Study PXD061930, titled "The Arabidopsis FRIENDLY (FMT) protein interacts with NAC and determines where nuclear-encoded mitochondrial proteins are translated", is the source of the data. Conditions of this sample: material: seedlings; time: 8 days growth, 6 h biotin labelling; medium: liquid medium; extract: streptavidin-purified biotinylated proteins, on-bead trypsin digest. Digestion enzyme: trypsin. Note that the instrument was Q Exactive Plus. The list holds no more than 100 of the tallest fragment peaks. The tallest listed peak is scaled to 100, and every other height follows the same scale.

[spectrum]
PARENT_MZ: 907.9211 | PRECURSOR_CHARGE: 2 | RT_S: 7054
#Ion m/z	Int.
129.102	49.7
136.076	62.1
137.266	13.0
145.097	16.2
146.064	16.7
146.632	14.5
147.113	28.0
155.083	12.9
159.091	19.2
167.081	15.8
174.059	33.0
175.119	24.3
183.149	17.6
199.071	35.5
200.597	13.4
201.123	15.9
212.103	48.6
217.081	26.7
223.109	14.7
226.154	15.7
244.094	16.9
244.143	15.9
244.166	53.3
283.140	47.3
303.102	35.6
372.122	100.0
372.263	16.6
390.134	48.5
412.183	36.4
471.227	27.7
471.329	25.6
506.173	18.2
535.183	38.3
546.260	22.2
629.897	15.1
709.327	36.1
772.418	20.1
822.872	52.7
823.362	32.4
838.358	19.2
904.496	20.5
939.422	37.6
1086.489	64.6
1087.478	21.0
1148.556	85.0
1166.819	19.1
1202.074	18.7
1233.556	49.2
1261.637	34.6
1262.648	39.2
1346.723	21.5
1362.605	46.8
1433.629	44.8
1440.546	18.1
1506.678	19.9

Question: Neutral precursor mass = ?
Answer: Subtract 1.00728 from the m/z and multiply the result by 2: 1813.828 Da.

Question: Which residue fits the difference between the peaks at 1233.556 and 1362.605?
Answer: Gap: 129.049 | Match: glutamate (E) | Residue mass: 129.043

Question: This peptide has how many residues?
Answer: The peptide is 16 residues long.

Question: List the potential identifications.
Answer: GIPNAEFFTEYGEANR
Match confidence: secure, 99%

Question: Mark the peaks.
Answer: [(136.076, "imm Y"), (175.119, "y1"), (283.140, "int(PNA)"), (412.183, "int(PNAE)"), (471.227, "y4-H2O"), (546.260, "y5"), (709.327, "y6"), (822.872, "y14(2+)"), (838.358, "y7"), (939.422, "y8"), (1086.489, "y9"), (1233.556, "y10"), (1362.605, "y11"), (1433.629, "y12")]

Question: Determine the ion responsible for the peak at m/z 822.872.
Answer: m/z 822.872: y14(2+), the last 14 residues (PNAEFFTEYGEANR), charge 2+.